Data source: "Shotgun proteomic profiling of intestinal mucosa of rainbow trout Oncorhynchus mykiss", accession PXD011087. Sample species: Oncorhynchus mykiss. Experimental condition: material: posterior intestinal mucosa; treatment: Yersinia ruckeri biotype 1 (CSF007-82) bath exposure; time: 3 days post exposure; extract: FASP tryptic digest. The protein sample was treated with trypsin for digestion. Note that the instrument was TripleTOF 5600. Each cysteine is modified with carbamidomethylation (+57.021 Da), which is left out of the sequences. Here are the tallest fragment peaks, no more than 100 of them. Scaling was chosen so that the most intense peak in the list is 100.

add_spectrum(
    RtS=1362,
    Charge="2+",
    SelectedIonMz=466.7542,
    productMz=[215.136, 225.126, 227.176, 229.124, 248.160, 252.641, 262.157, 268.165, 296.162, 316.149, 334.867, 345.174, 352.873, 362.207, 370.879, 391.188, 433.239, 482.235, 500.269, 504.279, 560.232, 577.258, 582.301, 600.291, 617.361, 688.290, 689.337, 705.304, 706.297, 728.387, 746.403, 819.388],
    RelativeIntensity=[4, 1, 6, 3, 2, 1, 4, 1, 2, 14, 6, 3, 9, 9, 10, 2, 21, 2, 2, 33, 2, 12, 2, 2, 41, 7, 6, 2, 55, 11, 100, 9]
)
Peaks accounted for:
y2 +TK: 248.160
y3 +N: 362.207
y4 +A: 433.239
y5 +A: 504.279
y5(2+): 252.641
y6 +L: 617.361
y7 +E: 746.403
b3 +SVE: 316.149
b5 +LA: 500.269
y3-NH3: 345.174
y7-H2O: 728.387
Putative IDs:
  SVELAANTK - 0.99
Modifications: none | Elemental formula: C39H69N11O15 | Monoisotopic mass: 931.4975 Da | Error: -3.9 ppm | Residues whose order the peaks leave open: S1-V2, T8-K9